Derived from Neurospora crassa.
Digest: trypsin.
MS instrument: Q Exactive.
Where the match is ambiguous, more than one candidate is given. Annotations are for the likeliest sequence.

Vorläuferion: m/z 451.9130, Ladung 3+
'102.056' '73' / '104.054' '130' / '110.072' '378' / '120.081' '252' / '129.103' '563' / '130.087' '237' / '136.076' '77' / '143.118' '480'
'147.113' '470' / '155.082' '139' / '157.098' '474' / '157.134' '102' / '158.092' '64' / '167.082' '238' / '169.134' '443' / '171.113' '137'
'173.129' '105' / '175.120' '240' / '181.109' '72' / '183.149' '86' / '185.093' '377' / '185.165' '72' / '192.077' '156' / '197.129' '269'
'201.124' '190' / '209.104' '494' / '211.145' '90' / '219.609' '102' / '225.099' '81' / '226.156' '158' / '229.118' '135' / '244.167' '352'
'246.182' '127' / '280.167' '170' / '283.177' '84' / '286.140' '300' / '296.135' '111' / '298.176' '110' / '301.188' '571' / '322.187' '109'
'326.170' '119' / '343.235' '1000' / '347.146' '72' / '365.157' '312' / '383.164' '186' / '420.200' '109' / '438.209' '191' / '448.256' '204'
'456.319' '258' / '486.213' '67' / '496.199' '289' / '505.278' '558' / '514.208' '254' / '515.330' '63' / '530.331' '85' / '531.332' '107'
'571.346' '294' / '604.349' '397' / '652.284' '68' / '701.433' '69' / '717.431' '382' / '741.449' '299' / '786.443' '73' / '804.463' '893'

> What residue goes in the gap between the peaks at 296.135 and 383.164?
The gap amounts to 87.029; the matching residue is serine (S) at residue mass 87.032.

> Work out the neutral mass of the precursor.
1352.717 Da. Working: subtract the proton mass 1.00728 from the m/z, then multiply by 3.

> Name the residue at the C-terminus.
That is lysine (K).

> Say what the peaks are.
343.235 = y3; 129.103 = y1-H2O; 209.104 = b2; 147.113 = y1; 110.072 = imm. H; 365.157 = b4-H2O; 286.140 = internal GID; 741.449 = y7; 571.346 = y5; 496.199 = b5-H2O; 456.319 = y4; 514.208 = b5; 130.087 = y1-NH3; 383.164 = b4; 104.054 = imm. M; 246.182 = y2; 326.170 = internal DLP; 296.135 = b3; 181.109 = a2; 652.284 = b7-H2O; 486.213 = a5

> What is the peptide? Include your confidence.
1) AHSSMVGIDLPVK - 0.99

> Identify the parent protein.
Phosphoglycerate kinase (pgk-1, P38667), residues 172 to 184.

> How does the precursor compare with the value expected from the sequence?
The m/z calculates to 451.9114, so the error is +3.7 ppm.

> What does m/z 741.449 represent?
m/z 741.449, ion y7, the last 7 residues (GIDLPVK), charge 1+.